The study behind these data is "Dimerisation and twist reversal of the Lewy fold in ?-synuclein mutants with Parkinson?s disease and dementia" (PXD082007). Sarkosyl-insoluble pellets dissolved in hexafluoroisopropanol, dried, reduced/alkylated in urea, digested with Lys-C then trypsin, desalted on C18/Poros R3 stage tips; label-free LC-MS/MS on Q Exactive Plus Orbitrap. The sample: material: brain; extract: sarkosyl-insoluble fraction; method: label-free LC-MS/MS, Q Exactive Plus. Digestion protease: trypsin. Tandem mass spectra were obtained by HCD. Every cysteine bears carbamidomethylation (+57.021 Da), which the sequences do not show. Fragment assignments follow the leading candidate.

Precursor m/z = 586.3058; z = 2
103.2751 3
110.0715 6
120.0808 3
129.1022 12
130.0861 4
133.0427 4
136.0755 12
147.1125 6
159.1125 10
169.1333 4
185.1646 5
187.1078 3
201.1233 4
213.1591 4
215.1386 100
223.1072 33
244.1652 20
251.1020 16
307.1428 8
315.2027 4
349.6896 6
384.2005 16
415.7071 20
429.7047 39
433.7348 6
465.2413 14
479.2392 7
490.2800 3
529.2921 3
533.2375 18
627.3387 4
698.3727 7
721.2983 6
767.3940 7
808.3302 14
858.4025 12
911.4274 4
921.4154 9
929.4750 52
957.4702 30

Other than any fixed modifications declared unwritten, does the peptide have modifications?
None to report.

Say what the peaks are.
ion	m/z
y2	215.1386
b2	187.1078
b4	490.2800
b5	627.3387
b6	698.3727
b6²⁺	349.6896
b7	858.4025
b7²⁺	429.7047
b8	957.4702
b8²⁺	479.2392
a2	159.1125
a8	929.4750
imm H	110.0715
imm F	120.0808
imm C(cam)	133.0427

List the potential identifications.
SVFRHACVPV
Confidence: high

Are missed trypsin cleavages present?
Number missed: 1, directly after R4.